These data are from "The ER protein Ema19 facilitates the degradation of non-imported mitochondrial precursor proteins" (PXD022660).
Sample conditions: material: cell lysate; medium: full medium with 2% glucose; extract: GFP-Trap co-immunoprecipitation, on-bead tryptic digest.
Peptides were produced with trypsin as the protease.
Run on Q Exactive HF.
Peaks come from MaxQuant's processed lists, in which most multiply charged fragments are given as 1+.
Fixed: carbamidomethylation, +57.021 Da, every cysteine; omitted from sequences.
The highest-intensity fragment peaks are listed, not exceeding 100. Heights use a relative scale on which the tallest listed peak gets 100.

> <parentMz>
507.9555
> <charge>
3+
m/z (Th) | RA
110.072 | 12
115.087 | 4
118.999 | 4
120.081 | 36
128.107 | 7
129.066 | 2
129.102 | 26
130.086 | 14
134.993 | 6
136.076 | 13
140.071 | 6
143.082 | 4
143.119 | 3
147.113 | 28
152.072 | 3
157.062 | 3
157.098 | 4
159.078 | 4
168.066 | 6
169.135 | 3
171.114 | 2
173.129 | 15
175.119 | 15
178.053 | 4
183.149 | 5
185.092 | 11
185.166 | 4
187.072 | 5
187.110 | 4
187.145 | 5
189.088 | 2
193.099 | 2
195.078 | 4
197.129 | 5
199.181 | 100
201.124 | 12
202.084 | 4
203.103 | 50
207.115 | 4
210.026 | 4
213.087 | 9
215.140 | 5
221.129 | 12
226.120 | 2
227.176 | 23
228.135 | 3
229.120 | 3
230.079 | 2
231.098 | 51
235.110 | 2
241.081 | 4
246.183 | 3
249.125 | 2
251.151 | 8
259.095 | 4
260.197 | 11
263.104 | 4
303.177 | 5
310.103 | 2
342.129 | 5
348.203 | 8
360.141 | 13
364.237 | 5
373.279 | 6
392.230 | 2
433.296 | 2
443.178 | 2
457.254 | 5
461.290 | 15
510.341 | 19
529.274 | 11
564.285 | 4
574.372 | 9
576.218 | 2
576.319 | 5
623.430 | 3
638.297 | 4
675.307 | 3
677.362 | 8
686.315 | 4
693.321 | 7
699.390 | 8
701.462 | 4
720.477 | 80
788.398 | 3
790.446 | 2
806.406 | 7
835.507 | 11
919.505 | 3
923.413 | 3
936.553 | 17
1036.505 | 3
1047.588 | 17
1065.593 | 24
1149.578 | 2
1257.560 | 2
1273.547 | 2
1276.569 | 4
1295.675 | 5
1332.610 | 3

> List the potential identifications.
{"LITEETDPLHIIK": "99%"}

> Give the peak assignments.
H immonium at 110.072, y1-H2O at 129.102, y1-NH3 at 130.086, y1 at 147.113, y3++ at 187.145, a2 at 199.181, b2 at 227.176, y2 at 260.197, internal TEE-H2O at 342.129, internal PLH at 348.203, internal TEE at 360.141, internal LHI at 364.237, y3 at 373.279, internal ETDP at 443.178, internal PLHI at 461.290, y4 at 510.341, internal PLHII at 574.372, y5 at 623.430, y6 at 720.477, y7 at 835.507, y8 at 936.553, y9-H2O at 1047.588, y9 at 1065.593, b10 at 1149.578, y11 at 1295.675